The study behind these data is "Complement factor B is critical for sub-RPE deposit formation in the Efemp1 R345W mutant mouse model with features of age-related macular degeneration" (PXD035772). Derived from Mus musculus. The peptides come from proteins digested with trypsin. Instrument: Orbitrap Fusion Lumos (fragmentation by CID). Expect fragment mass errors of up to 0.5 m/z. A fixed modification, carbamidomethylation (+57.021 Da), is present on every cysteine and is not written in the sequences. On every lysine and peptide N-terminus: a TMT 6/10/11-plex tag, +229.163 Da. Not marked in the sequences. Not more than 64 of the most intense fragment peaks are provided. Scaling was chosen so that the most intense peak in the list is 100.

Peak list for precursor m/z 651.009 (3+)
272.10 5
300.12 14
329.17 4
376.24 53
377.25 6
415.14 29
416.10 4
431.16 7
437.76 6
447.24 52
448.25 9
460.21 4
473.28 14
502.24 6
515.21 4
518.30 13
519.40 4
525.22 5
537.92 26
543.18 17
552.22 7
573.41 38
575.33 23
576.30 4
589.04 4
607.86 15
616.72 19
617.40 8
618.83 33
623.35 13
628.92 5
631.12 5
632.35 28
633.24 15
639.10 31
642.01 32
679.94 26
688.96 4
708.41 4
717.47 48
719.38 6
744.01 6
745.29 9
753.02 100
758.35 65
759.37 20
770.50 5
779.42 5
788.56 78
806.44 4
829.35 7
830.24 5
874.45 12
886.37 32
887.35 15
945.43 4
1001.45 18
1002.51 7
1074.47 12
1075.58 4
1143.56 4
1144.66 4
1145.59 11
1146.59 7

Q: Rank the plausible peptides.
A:
#1 SGAQTAEAEASSGGAAK 0.99

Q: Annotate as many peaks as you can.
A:
376.24,y1
377.25,y1 13C
447.24,y2
448.25,y2 13C
473.28,b8^2+
518.30,y3
519.40,y3 13C
537.92,b9^2+
573.41,b10^2+
575.33,y4
576.30,y4 13C
607.86,b11-H2O^2+
616.72,b11^2+
632.35,y5
633.24,y5 13C
639.10,y12^2+
679.94,b13-H2O^2+
688.96,b13^2+
708.41,b14-H2O^2+
717.47,b14^2+
719.38,y6
744.01,b15-H2O^2+
745.29,b6
753.02,b15^2+
779.42,b16-H2O^2+
788.56,b16^2+
806.44,y7
874.45,b7
945.43,b8
1074.47,b9
1075.58,b9 13C
1145.59,b10
1146.59,b10 13C

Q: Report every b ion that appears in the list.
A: b6, b7, b8, b9, b10, b11, b13, b14, b15 and b16.

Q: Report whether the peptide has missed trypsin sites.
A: Missed cleavages: none.

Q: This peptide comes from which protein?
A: Myosin-2 (Myh2, G3UW82), residues 625 to 641.

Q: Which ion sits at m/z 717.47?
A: The signal at m/z 717.47 is annotated b14^2+: the first 14 residues (SGAQTAEAEASSGG), charge 2+.